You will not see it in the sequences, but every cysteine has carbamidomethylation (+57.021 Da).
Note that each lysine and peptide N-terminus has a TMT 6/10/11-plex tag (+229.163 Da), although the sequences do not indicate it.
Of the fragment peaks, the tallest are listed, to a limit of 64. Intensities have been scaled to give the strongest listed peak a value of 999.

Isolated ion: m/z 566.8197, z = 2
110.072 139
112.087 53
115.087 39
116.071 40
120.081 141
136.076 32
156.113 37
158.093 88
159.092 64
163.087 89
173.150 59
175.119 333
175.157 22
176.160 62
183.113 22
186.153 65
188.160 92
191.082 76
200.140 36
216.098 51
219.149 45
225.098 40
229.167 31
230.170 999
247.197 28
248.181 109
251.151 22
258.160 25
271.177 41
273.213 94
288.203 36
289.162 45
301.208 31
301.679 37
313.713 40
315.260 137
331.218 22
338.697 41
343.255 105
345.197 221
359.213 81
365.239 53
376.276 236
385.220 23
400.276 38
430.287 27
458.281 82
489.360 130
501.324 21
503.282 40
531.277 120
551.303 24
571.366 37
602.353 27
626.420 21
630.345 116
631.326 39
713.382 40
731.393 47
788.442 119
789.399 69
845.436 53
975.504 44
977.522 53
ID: DWVTNIR
Probability: 98%
Also possible: none in contention
Chemical formula: C48[13C]4H82N13[15N]O14; Cleavages seen: 6 of 6; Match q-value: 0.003; Neutral mass: 1131.625 Da; Residues the ladder does not order: none
Identified fragments: 230.170 (intact tag); 175.119 (y1); 345.197 (b1); 531.277 (b2); 788.442 (y6); 630.345 (b3); 158.093 (y1-NH3); 159.092 (imm(W)); 845.436 (b5); 112.087 (imm(R-NH3)); 731.393 (b4); 271.177 (y2-NH3); 503.282 (a2); 713.382 (b4-H2O); 288.203 (y2); 385.220 (y3-NH3)

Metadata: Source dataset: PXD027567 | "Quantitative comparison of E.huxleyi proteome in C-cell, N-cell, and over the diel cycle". The sample derives from Emiliania huxleyi. Quantitative TMT proteomics of whole-cell Emiliania huxleyi proteome over a 24 hour light/dark cycle, and comparing calcifying C-cells with non-calcifying N-cells. The design samples time points across the diel cycle. Peptides were produced with trypsin as the protease. MS2 spectra: HCD, acquired on Q Exactive HF.